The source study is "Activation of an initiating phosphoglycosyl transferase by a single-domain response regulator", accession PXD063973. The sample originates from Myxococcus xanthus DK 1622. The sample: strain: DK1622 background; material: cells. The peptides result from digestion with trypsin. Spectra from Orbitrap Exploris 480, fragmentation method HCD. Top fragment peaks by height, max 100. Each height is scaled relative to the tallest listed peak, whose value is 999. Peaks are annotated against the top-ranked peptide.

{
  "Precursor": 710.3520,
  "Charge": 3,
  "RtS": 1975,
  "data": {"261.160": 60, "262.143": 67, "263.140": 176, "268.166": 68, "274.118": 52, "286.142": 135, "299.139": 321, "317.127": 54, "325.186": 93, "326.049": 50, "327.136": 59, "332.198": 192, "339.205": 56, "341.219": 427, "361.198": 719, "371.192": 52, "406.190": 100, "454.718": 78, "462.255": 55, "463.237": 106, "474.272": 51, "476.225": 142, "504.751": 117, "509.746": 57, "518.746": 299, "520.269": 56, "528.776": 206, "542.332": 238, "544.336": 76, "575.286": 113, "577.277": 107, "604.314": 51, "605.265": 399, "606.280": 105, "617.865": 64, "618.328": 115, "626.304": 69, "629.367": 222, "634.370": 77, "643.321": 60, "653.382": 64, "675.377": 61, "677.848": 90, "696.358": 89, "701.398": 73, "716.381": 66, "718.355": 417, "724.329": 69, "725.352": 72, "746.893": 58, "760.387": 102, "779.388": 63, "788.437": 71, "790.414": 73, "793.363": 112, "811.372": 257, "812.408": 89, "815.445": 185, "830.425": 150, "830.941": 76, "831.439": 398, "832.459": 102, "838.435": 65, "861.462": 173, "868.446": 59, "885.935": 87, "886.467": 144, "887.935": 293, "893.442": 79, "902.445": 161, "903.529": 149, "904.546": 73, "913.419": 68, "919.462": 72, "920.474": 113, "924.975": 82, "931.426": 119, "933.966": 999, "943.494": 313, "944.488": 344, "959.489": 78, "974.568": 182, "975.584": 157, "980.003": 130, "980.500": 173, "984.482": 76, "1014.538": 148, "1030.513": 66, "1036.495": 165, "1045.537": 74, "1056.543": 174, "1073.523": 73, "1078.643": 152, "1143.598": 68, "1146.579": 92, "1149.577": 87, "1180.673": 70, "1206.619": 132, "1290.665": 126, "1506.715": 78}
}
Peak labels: y2 = 361.198, y3 = 476.225, y4 = 605.265, y5 = 718.355, y6 = 831.439, y7 = 959.489, y8 = 1056.543, y8 2+ = 528.776, y9 = 1143.598, y10 = 1290.665, y16 2+ = 933.966, b2 = 263.140, b10 = 1073.523, y8-NH3 2+ = 520.269, a3 = 332.198, int(PGL) = 268.166, int(PGLG) = 325.186, int(PQL) = 339.205, int(PGLGHD) = 577.277, int(PQLIED) = 696.358
Candidate sequences: {"VYPGLGHDFSPQLIEDWR": "near certain, 99%"}
Modifications: none | Elemental formula: C99H141N25O28 | Calculated monoisotopic mass: 2128.0378 Da | Share of listed intensity explained: 33% | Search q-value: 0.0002 | Taxon: Myxococcus xanthus | Residues whose order the peaks leave open: V1-Y2, P3-D8, W17-R18
Likely also present: GDIAC(+57.02)DTVVLAAGAWSPQVAK (3+, m/z 710.36): b3 = 286.142, y5 = 542.332, y6 = 629.367, y7 = 815.445, b9 = 931.426, y10 = 1014.538